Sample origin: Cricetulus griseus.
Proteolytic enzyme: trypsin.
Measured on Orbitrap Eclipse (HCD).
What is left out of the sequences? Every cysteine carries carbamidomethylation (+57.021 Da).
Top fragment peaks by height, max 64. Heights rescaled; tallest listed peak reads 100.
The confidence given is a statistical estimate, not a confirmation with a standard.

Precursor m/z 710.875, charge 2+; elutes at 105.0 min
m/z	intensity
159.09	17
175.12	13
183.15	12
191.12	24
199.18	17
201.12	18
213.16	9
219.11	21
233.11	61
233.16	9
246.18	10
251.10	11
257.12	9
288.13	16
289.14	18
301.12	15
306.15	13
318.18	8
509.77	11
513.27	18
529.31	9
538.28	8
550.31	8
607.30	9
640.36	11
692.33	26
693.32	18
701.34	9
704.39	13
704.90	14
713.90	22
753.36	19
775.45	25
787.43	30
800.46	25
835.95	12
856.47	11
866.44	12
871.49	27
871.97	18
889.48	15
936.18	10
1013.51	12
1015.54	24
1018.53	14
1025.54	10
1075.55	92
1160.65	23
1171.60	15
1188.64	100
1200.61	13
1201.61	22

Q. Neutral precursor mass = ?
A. (m/z − 1.00728) × 2 = 1419.735 Da.

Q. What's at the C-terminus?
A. Aspartate (D)

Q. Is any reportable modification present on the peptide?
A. No, there is none to report.

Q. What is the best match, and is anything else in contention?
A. KLTWFVNEGLVD
Confidence in the match: high, 99%

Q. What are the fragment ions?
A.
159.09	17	immonium W
175.12	13	unassigned
183.15	12	unassigned
191.12	24	unassigned
199.18	17	unassigned
201.12	18	unassigned
213.16	9	unassigned
219.11	21	unassigned
233.11	61	y2
233.16	9	unassigned
246.18	10	unassigned
251.10	11	unassigned
257.12	9	unassigned
288.13	16	unassigned
289.14	18	unassigned
301.12	15	internal NEG
306.15	13	unassigned
318.18	8	unassigned
509.77	11	b8^2
513.27	18	unassigned
529.31	9	b4
538.28	8	b9^2
550.31	8	unassigned
607.30	9	unassigned
640.36	11	unassigned
692.33	26	unassigned
693.32	18	unassigned
701.34	9	unassigned
704.39	13	unassigned
704.90	14	unassigned
713.90	22	unassigned
753.36	19	unassigned
775.45	25	b6
787.43	30	unassigned
800.46	25	unassigned
835.95	12	unassigned
856.47	11	unassigned
866.44	12	unassigned
871.49	27	b7-H2O
871.97	18	unassigned
889.48	15	unassigned
936.18	10	unassigned
1013.51	12	unassigned
1015.54	24	unassigned
1018.53	14	b8
1025.54	10	unassigned
1075.55	92	b9
1160.65	23	a10
1171.60	15	unassigned
1188.64	100	b10
1200.61	13	unassigned
1201.61	22	unassigned

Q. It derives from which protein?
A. Bifunctional glutamate/proline--tRNA ligase (EPRS1, Q7SIA2), residues 437 to 448 (other genes whose proteins hold it: 1).

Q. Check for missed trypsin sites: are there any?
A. 1: after K1.

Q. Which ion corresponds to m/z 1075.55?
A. Peak m/z 1075.55 -> b9: the first 9 residues (KLTWFVNEG), charge 1+.

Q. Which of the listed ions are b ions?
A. b4, b6, b8, b9 and b10.